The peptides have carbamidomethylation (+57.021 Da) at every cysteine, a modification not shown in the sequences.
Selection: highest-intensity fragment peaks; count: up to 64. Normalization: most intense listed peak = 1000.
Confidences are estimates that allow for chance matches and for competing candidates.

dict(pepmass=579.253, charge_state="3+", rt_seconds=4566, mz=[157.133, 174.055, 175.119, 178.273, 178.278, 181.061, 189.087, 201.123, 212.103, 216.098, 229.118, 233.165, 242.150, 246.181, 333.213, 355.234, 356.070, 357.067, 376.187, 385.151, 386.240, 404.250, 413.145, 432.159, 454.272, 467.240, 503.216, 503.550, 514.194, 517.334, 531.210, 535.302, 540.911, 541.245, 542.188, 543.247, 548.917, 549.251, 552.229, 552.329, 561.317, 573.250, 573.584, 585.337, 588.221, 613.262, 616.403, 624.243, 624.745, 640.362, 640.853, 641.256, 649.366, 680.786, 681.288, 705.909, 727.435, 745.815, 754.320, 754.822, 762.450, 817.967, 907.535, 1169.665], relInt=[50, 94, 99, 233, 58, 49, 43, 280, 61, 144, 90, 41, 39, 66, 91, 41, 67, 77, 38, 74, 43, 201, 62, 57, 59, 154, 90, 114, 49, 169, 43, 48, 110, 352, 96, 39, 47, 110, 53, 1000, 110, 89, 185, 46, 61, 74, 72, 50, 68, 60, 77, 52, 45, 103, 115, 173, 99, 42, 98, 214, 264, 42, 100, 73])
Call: DLFLASCSQDCLIR with a calcium ion in place of two protons (+37.947 Da); the site is not settled
How sure: uncertain, 40%
Measured neutral mass: 1734.737 Da
Labelled peaks:
m/z 175.119: y(1)
m/z 561.317: y(4)
m/z 624.243: y(10)++
m/z 680.786: y(11)++
m/z 754.320: y(12)++
m/z 503.216: y(12)+++
m/z 540.911: y(13)+++
m/z 229.118: b(2)
m/z 376.187: b(3)
m/z 201.123: a(2)
m/z 573.250: parent-H2O+++
m/z 503.550: y(12)+++ iso1
m/z 624.745: y(10)++ iso1
m/z 681.288: y(11)++ iso1

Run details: The peptides result from digestion with trypsin. Mass spectrometer used: Orbitrap Fusion Lumos.